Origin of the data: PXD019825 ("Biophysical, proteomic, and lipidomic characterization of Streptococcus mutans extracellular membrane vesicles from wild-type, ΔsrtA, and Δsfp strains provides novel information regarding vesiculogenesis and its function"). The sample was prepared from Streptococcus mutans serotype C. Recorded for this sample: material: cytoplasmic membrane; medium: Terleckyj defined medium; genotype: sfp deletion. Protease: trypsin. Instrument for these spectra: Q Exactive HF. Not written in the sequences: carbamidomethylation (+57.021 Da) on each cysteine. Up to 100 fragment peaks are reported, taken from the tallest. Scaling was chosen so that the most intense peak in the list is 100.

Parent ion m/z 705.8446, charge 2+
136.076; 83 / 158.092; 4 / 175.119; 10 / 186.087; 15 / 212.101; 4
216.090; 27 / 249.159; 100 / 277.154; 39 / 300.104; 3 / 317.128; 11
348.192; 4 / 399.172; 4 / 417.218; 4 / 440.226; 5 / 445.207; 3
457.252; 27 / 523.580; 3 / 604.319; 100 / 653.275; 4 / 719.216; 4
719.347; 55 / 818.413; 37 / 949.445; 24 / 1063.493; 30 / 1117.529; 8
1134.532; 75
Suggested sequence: YIANMVDFPNAR
How sure: high, 99%
Molecular formula: C63H95N17O18S | Calculated monoisotopic mass: 1409.6762 Da | Bonds covered: 8 of 11 | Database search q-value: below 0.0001 | Protein match: Trk system potassium uptake protein TrkA (trkA, A0AAX1K2F9) | Position in protein: 129-140 | Observed mass: 1409.675 Da | Residues the ladder does not order: Y1-I2, P9-A11
Marked peaks: 136.08 = imm. Y, 158.09 = y1-NH3, 175.12 = y1, 186.09 = internal AN, 212.10 = internal PN, 249.16 = a2, 277.15 = b2, 317.13 = internal ANM, 348.19 = b3, 440.23 = y4-NH3, 445.21 = b4-NH3, 457.25 = y4, 604.32 = y5, 719.35 = y6, 818.41 = y7, 949.45 = y8, 1063.49 = y9, 1134.53 = y10